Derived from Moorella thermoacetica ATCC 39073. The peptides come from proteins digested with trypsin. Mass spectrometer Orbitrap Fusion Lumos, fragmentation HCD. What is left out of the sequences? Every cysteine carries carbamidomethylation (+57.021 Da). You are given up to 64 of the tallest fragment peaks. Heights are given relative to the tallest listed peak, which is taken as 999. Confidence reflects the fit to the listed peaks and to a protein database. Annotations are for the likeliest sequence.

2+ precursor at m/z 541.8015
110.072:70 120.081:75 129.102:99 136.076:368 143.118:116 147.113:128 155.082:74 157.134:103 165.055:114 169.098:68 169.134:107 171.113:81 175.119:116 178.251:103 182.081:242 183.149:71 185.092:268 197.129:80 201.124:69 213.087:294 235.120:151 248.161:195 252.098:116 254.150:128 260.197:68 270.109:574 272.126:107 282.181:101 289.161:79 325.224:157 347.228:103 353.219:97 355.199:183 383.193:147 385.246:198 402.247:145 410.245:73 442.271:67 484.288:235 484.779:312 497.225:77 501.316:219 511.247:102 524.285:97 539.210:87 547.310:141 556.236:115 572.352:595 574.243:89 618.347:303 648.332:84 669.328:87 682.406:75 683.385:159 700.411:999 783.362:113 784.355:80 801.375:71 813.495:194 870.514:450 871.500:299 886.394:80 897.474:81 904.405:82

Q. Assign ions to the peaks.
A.
143.118,int(GL-28)
155.082,int(PG)
171.113,int(GL)
175.119,y1
185.092,a2
213.087,b2
252.098,b3-18
270.109,b3
289.161,y2
355.199,a4
383.193,b4
402.247,y3
484.288,y9^2
501.316,y4
511.247,b5
572.352,y5
683.385,y6-17
700.411,y6
813.495,y7
870.514,y8

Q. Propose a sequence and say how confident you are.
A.
  DPGLQAVINR: secure

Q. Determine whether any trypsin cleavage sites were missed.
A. No site was missed.

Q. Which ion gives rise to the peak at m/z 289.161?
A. The peak at m/z 289.161 comes from y2, that is, the last 2 residues (NR), charge 1+.